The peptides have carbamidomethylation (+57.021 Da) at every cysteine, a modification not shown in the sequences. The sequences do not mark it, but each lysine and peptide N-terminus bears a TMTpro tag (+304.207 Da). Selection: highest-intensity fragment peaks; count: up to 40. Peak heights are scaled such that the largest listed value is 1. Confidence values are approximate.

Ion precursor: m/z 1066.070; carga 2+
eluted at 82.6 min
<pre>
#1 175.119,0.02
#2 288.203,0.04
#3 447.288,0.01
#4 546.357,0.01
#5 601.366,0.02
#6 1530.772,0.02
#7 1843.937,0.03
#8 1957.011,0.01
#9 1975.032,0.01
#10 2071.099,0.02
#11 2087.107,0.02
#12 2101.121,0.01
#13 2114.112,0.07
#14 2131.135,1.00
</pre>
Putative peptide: AAVPSGASTGIYEALELR + a sodium ion in place of a proton (+21.982 Da) (site open), 40%
Neutral mass: 2130.125 Da
Interpreted peaks:
- y1, 175.119
- y2, 288.203
- b2, 447.288
- b3, 546.357
- y5, 601.366
- b13, 1530.772
- b16, 1843.937
- b17, 1957.011
- precursor, 2131.135

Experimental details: The sample derives from Rattus norvegicus. Sample conditions: material: hippocampus; time: aged (70 weeks old at start); tmt mix: ethanol gavage and water gavage rats; fraction: 24. Proteins were digested with trypsin. Data acquired on Q Exactive HF.